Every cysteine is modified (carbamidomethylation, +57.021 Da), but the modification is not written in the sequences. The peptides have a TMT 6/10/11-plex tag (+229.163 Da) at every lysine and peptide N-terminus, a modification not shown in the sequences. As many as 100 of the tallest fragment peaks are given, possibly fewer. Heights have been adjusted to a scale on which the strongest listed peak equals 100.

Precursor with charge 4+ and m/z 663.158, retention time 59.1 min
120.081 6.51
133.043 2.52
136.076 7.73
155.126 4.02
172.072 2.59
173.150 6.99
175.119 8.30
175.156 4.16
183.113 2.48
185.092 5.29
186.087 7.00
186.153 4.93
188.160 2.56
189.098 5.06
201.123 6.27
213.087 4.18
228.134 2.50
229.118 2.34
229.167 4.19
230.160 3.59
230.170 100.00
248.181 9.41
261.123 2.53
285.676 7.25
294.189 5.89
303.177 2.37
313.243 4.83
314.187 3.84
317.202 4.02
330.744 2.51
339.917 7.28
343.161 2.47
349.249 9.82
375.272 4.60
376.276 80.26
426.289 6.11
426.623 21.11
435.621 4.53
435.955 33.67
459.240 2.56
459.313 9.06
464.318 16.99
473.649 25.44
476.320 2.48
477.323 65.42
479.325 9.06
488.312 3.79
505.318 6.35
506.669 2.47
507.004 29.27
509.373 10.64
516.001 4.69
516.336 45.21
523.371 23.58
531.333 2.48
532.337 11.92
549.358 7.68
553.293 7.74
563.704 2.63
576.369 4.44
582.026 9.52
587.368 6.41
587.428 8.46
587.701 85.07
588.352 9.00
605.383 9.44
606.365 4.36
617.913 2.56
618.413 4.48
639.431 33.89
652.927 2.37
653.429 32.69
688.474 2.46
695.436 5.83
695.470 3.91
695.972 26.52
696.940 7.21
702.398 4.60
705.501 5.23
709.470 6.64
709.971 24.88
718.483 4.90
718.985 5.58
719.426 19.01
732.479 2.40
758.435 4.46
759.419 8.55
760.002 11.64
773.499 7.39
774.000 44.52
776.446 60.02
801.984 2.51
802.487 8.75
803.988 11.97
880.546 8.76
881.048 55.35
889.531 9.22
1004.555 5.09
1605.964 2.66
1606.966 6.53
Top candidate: KTKPYIQVDIGGGQTK
Assignment confidence: 0.99
PTMs: only the fixed ones | Chemical formula: C109[13C]16H209N25[15N]4O32 | Theoretical neutral mass: 2648.6037 Da | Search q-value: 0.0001 | From protein: Endoplasmic reticulum chaperone BiP (Hspa5, P20029) | Position in protein: 124-139 | Precursor neutral mass: 2648.603 Da
Peak labels: 376.276: y1 +K; 477.323: y2 +T; 605.383: y3 +Q; 719.426: y5 +GG; 776.446: y6 +G; 889.531: y7 +I; 1004.555: y8 +D; 587.428: b1 +K; 688.474: b2 +T; 523.371: b3(2+) +K; 349.249: b3(3+); 653.429: b5(2+) +PY; 435.955: b5(3+); 709.971: b6(2+) +I; 473.649: b6(3+); 774.000: b7(2+) +Q; 516.336: b7(3+); 549.358: b8(3+) +V; 881.048: b9(2+) +D; 587.701: b9(3+); 459.313: y2-H2O; 230.160: y2-H2O(2+); 587.368: y3-H2O; 588.352: y3-NH3; 294.189: y3-H2O(2+); 702.398: y5-NH3; 758.435: y6-H2O; 759.419: y6-NH3; 172.072: internal-GGG; 186.087: internal-GQ; 201.123: internal-DI-CO; 228.134: internal-QV; 229.118: internal-DI; 261.123: internal-PY; 343.161: internal-QVD; 136.076: immonium Y; 230.170: tag ion

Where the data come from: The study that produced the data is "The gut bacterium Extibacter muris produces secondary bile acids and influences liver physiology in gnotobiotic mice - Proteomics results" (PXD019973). Sampled organism(s): Mus musculus. Sample conditions: material: liver. Proteins were subjected to digestion with trypsin. Acquired on Q Exactive HF.